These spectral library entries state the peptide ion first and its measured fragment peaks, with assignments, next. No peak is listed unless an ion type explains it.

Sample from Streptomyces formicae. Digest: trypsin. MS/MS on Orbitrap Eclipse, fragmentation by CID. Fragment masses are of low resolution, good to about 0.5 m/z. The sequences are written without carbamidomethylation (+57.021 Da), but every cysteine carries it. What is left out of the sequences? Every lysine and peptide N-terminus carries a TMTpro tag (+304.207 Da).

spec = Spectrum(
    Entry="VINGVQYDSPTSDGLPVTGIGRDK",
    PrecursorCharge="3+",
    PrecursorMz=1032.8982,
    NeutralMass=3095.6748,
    mass_to_charge=[404.27, 451.30, 517.36, 623.82, 631.44, 708.94, 787.34, 909.00, 915.59, 916.54, 949.51, 952.98, 1010.42, 1050.58, 1078.60, 1091.94, 1156.10, 1193.66, 1194.67, 1246.73, 1247.69, 1263.65, 1266.61, 1280.70, 1281.67, 1323.67, 1347.65, 1416.87, 1417.81, 1680.80, 1681.77, 1850.91, 1851.91],
    intensity=[17, 40, 14, 28, 13, 86, 14, 17, 23, 13, 13, 100, 11, 11, 14, 13, 14, 87, 49, 62, 39, 11, 12, 28, 24, 28, 45, 19, 14, 44, 40, 12, 14],
    ann=["b1", "y1", "b2", "y9++", "b3", "y11++", "b5", "y15++", "b6", "b6 isotope", "y6", "y16++", "y17++", "y7", "b7", "y18++", "y19++", "b8", "b8 isotope", "y9", "y9 isotope", "b9-NH3", "b22++", "b9", "b9 isotope", "b23++", "y23++", "y11", "y11 isotope", "b13", "b13 isotope", "b15", "b15 isotope"]
)
Posterior probability: 0.99

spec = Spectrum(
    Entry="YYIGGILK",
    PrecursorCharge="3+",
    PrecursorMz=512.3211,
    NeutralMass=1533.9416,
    mass_to_charge=[282.68, 339.23, 367.77, 396.21, 429.75, 451.33, 452.30, 486.27, 542.84, 564.42, 565.37, 744.42, 801.49, 858.48, 859.46, 971.53, 972.53],
    intensity=[11, 3, 2, 4, 8, 95, 12, 100, 89, 63, 13, 5, 3, 24, 9, 14, 6],
    ann=["y2++", "y3++", "y4++", "y5++", "b5++", "y1", "y1 isotope", "b6++", "b7++", "y2", "y2 isotope", "b3", "b4", "b5", "b5 isotope", "b6", "b6 isotope"]
)
Posterior probability: 0.99